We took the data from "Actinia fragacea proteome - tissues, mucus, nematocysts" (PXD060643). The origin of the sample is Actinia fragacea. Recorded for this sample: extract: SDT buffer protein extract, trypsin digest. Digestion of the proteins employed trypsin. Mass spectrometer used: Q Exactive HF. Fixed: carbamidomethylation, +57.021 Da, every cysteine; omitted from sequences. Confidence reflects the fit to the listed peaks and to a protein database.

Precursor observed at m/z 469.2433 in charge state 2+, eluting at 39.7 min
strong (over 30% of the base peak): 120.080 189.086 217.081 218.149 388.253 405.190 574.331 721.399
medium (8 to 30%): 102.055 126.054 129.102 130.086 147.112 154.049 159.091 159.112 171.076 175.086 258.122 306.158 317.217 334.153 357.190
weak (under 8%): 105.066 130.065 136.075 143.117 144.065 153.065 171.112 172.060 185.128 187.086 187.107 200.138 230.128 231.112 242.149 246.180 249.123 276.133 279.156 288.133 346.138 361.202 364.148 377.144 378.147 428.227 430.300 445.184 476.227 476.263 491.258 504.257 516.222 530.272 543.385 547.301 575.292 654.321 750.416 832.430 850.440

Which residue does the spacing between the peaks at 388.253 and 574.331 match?
The difference is 186.078, which corresponds to tryptophan (W), residue mass 186.079.

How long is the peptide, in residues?
Number of residues: 8.

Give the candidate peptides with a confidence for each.
SEFWAVAK
Chance of being right: 99%

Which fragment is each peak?
imm. E (102.055), imm. F (120.080), y1-H2O+ (129.102), y1-NH3+ (130.086), int(AV-CO) (143.117), y1+ (147.112), imm. W (159.091), int(AV) (171.112), a2+ (189.086), y2-H2O+ (200.138), b2+ (217.081), y2+ (218.149), int(WA-CO) (230.128), int(AVA) (242.149), int(WA) (258.122), y5-NH3++ (279.156), int(FW-CO) (306.158), y3+ (317.217), int(FW) (334.153), b3-H2O+ (346.138), int(WAV) (357.190), y6++ (361.202), b3+ (364.148), y4+ (388.253), int(FWA) (405.190), int(WAVA) (428.227), int(FWAV) (504.257), y5+ (574.331), y6+ (721.399), y7-H2O+ (832.430), y7+ (850.440)

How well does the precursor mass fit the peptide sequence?
Theoretical m/z = 469.2425, thus error = +1.6 ppm.

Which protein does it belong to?
beta-N-acetylhexosaminidase (LOC116300351, A0A6P8IF06, Actinia tenebrosa), residues 132 to 139.

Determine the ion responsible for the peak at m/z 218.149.
m/z 218.149 = y2+; the last 2 residues (AK), charge 1+.

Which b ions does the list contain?
b2 and b3.